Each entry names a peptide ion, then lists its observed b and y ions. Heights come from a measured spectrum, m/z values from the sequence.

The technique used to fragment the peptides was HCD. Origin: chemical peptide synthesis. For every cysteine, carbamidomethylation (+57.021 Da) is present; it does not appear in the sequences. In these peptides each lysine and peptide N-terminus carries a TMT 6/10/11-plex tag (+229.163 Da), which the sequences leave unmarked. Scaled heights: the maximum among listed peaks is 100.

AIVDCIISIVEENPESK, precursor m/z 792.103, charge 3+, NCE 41
301.207 <15%> "b(1)"
345.205 <9%> "y(4)++"
376.276 <36%> "y(1)"
414.291 <25%> "b(2)"
463.308 <49%> "y(2)"
513.360 <26%> "b(3)"
592.350 <19%> "y(3)"
628.387 <49%> "b(4)"
689.403 <80%> "y(4)"
788.417 <100%> "b(5)"
803.446 <19%> "y(5)"
901.501 <65%> "b(6)"
932.489 <11%> "y(6)"
1014.586 <14%> "b(7)"
1061.531 <10%> "y(7)"
1101.618 <13%> "b(8)"
1160.600 <6%> "y(8)"

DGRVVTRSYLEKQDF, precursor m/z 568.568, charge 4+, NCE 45
166.086 <39%> "y(1)"
279.664 <44%> "b(3)++"
281.113 <8%> "y(2)"
329.198 <8%> "b(4)++"
338.540 <13%> "b(7)+++"
345.197 <100%> "b(1)"
367.551 <4%> "b(8)+++"
378.732 <7%> "b(5)++"
402.219 <11%> "b(2)"
409.172 <1%> "y(3)"
429.256 <7%> "b(6)++"
459.600 <2%> "b(10)+++"
502.614 <11%> "b(11)+++"
507.306 <6%> "b(7)++"
558.320 <2%> "b(3)"
621.700 <4%> "b(12)+++"
632.354 <5%> "b(9)++"
643.025 <11%> "y(14)+++"
688.896 <3%> "b(10)++"
753.417 <19%> "b(11)++"
758.404 <3%> "y(10)++"
766.430 <8%> "y(4)"
807.938 <4%> "y(11)++"
857.472 <3%> "y(12)++"
895.472 <5%> "y(5)"
1008.556 <2%> "y(6)"

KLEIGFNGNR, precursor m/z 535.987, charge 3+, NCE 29
175.119 <26%> "y(1)"
294.218 <19%> "b(1)++"
350.760 <26%> "b(2)++"
415.281 <100%> "b(3)++"
460.226 <5%> "y(4)"
471.823 <35%> "b(4)++"
500.334 <36%> "b(5)++"
573.868 <26%> "b(6)++"
630.889 <23%> "b(7)++"
659.400 <39%> "b(8)++"
664.316 <33%> "y(6)"
716.422 <53%> "b(9)++"
777.400 <36%> "y(7)"
906.443 <16%> "y(8)"
1019.527 <6%> "y(9)"

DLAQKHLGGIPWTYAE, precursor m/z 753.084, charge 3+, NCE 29
148.060 <6%> "y(1)"
219.098 <12%> "y(2)"
345.197 <3%> "b(1)"
382.161 <4%> "y(3)"
483.209 <2%> "y(4)"
507.821 <2%> "b(5)++"
576.351 <9%> "b(6)++"
632.893 <10%> "b(7)++"
661.403 <4%> "b(8)++"
689.914 <26%> "b(9)++"
746.456 <100%> "b(10)++"
766.341 <10%> "y(6)"
794.982 <4%> "b(11)++"
888.022 <8%> "b(12)++"
938.546 <8%> "b(13)++"
1020.078 <2%> "b(14)++"
1055.596 <1%> "b(15)++"
1491.905 <1%> "b(10)"

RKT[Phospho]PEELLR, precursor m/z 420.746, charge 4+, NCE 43
175.119 <100%> "y(1)"
193.639 <28%> "b(1)++"
248.515 <7%> "b(2)+++"
288.203 <30%> "y(2)"
372.268 <5%> "b(2)++"
378.716 <3%> "y(6)++"
386.271 <14%> "b(1)"
401.287 <43%> "y(3)"
469.223 <10%> "y(7)++"
530.330 <42%> "y(4)"
659.372 <34%> "y(5)"
756.425 <32%> "y(6)"

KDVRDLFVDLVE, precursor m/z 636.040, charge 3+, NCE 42
148.060 <18%> "y(1)"
247.129 <8%> "y(2)"
351.731 <12%> "b(2)++"
479.316 <3%> "b(4)++"
536.829 <15%> "b(5)++"
587.428 <2%> "b(1)"
593.371 <5%> "b(6)++"
666.906 <12%> "b(7)++"
702.455 <31%> "b(2)"
716.440 <8%> "b(8)++"
773.953 <100%> "b(9)++"
830.495 <3%> "b(10)++"

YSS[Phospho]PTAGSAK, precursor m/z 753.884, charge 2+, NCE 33
376.276 <14%> "y(1)"
393.234 <25%> "b(1)"
447.313 <8%> "y(2)"
480.266 <13%> "b(2)"
534.345 <5%> "y(3)"
591.366 <21%> "y(4)"
647.264 <4%> "b(3)"
662.403 <13%> "y(5)"
860.504 <100%> "y(7)"
916.401 <2%> "b(6)"
1114.534 <2%> "y(9)"

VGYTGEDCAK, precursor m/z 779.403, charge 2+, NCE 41
329.239 <82%> "b(1)"
376.276 <93%> "y(1)"
386.260 <93%> "b(2)"
447.313 <45%> "y(2)"
549.323 <57%> "b(3)"
607.344 <100%> "y(3)"
650.371 <26%> "b(4)"
707.393 <20%> "b(5)"
722.370 <44%> "y(4)"
836.435 <15%> "b(6)"
851.413 <9%> "y(5)"
908.435 <34%> "y(6)"
951.462 <59%> "b(7)"
1009.482 <30%> "y(7)"
1111.493 <17%> "b(8)"
1172.546 <11%> "y(8)"
1182.530 <8%> "b(9)"
1229.567 <39%> "y(9)"

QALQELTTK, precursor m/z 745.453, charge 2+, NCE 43
358.229 <100%> "b(1)"
376.276 <33%> "y(1)"
429.266 <80%> "b(2)"
477.323 <24%> "y(2)"
542.350 <38%> "b(3)"
578.371 <24%> "y(3)"
670.409 <28%> "b(4)"
691.455 <12%> "y(4)"
799.451 <24%> "b(5)"
820.498 <7%> "y(5)"
912.535 <7%> "b(6)"
948.556 <4%> "y(6)"
1013.583 <2%> "b(7)"
1061.640 <2%> "y(7)"
1132.677 <3%> "y(8)"

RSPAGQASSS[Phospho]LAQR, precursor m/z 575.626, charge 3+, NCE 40
175.119 <100%> "y(1)"
193.639 <15%> "b(1)++"
237.155 <12%> "b(2)++"
303.178 <19%> "y(2)"
349.711 <29%> "b(5)++"
374.215 <31%> "y(3)"
386.271 <8%> "b(1)"
413.740 <85%> "b(6)++"
449.259 <41%> "b(7)++"
473.303 <4%> "b(2)"
487.299 <30%> "y(4)"
492.775 <55%> "b(8)++"
536.291 <15%> "b(9)++"
641.393 <5%> "b(4)"
698.415 <12%> "b(5)"
826.473 <11%> "b(6)"
897.510 <9%> "b(7)"

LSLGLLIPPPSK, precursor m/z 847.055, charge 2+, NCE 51
343.254 <38%> "b(1)"
376.276 <17%> "y(1)"
430.286 <48%> "b(2)"
463.308 <12%> "y(2)"
543.370 <25%> "b(3)"
560.361 <38%> "y(3)"
600.392 <100%> "b(4)"
657.413 <37%> "y(4)"
713.476 <33%> "b(5)"
754.466 <5%> "y(5)"
826.560 <7%> "b(6)"